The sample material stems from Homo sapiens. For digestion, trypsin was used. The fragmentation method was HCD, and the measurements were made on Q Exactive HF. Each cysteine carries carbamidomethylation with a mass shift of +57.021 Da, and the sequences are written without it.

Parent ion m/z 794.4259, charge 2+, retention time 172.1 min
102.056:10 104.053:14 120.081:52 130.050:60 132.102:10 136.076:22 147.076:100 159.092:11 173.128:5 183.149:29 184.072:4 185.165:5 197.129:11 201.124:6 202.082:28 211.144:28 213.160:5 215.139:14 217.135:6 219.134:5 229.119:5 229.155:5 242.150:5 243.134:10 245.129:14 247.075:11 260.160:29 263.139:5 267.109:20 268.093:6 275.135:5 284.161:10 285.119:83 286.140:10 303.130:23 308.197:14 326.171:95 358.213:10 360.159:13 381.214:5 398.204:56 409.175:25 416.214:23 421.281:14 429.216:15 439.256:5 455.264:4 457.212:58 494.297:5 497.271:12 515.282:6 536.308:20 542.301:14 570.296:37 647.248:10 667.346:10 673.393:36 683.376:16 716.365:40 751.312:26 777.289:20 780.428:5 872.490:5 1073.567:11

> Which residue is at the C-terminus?
Glutamine (Q).

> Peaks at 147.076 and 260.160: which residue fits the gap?
The distance between the peaks is 113.084, which fits the residue mass of leucine or isoleucine (L/I), 113.084.

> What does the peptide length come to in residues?
14 amino acid residues.

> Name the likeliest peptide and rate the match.
* NSTIVFPLPIDMLQ [confident, 99%]

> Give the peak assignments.
y1 = 147.076; y2 = 260.160; y6 = 716.365; y9 = 1073.567; b2 = 202.082; b3 = 303.130; b4 = 416.214; b5 = 515.282; b8 = 872.490; y1-NH3 = 130.050; y2-H2O = 242.150; y2-NH3 = 243.134; b2-H2O = 184.072; b3-H2O = 285.119; b4-H2O = 398.204; b5-H2O = 497.271; a3 = 275.135; PL-CO internal = 183.149; IV-CO internal = 185.165; TI-H2O internal = 197.129; ID-CO internal = 201.124; PL internal = 211.144; IV internal = 213.160; TI internal = 215.139; FP-CO internal = 217.135; ID internal = 229.119; FP internal = 245.129; DM internal = 247.075; PLP internal = 308.197; PID internal = 326.171; FPL internal = 358.213; IDM internal = 360.159; PLPI internal = 421.281; LPID internal = 439.256; FPLP internal = 455.264; PIDM internal = 457.212; PLPID internal = 536.308; PIDML internal = 570.296; PLPIDM internal = 667.346; immonium M = 104.053; immonium F = 120.081

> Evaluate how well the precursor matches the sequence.
That is an error of -0.4 ppm, since the calculated m/z is 794.4262.

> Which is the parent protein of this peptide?
Stomatin (STOM, P27105), residues 264 to 277.

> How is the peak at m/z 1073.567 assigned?
The peak at m/z 1073.567 belongs to y9, i.e. the last 9 residues (FPLPIDMLQ), charge 1+.